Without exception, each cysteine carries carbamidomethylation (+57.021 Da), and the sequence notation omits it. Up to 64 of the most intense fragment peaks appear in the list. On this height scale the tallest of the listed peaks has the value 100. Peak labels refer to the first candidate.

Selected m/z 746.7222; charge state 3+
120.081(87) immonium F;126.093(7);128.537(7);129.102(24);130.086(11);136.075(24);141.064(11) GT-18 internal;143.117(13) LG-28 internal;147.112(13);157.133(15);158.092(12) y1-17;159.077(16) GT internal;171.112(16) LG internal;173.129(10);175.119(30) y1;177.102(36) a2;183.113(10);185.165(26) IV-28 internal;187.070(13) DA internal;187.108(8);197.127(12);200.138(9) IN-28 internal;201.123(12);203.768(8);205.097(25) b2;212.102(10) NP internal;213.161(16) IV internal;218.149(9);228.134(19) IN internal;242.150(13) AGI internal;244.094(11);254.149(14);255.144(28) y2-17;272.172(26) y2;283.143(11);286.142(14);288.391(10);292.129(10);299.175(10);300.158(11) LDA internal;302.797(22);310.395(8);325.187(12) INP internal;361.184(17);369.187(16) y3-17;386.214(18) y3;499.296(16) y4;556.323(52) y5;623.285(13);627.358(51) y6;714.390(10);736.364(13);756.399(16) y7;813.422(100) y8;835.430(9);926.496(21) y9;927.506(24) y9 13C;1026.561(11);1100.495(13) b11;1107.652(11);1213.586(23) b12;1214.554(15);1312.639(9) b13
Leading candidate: GFELDATHGTAIVLGEAGINPR (0.99)
PTMs: none; Chemical formula: C98H156N28O32; Mass error: +0.3 ppm; Bond coverage: 12 of 21; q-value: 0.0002; Protein: Carbamoyl phosphate synthase large chain (carB, B4F2U1); Protein positions: 968-989; Precursor neutral mass: 2237.145 Da

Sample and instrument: The study's record names Candida albicans and Proteus mirabilis HI4320. Proteins were digested with trypsin. MS used: Q Exactive HF.